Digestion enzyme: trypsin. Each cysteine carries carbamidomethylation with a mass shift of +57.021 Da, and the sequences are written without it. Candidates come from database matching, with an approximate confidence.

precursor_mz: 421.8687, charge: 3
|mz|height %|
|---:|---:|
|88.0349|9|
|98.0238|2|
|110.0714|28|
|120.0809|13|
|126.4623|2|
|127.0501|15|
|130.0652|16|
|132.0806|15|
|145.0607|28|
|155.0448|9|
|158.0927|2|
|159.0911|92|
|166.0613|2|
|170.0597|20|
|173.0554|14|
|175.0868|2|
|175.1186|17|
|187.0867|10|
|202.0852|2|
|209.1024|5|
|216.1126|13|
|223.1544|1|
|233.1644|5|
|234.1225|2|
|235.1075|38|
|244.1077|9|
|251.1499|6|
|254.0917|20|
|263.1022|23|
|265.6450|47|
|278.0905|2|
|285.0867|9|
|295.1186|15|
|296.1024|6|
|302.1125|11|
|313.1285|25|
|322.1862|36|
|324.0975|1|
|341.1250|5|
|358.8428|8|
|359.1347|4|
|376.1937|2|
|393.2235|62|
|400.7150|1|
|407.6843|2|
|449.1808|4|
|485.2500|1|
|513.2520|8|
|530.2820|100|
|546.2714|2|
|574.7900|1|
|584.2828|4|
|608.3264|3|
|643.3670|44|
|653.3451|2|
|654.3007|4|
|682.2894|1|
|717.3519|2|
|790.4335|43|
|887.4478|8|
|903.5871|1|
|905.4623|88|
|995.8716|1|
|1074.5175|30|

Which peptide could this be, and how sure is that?
DGWDFLHAFR, 99%

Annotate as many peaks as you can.
y4 530.2820; immonium W 159.0911; y7 905.4623; y3 393.2235; y4(2+) 265.6450; y5 643.3670; y6 790.4335; internal DF-28 235.1075; y2 322.1862; y8-17 1074.5175; immonium H 110.0714; a2 145.0607; internal DF 263.1022; y1 175.1186; b2 173.0554; immonium F 120.0809; internal GW-28 216.1126; internal WD 302.1125; internal GW 244.1077; b2-18 155.0448; y4-17 513.2520; y7-18 887.4478; internal LH 251.1499; internal HA 209.1024; b3-18 341.1250; b3 359.1347; internal WDF 449.1808; y8(2+) 546.2714; y1-17 158.0927; y3-17 376.1937; internal LH-28 223.1544; y9(2+) 574.7900

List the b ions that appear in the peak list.
b2 and b3.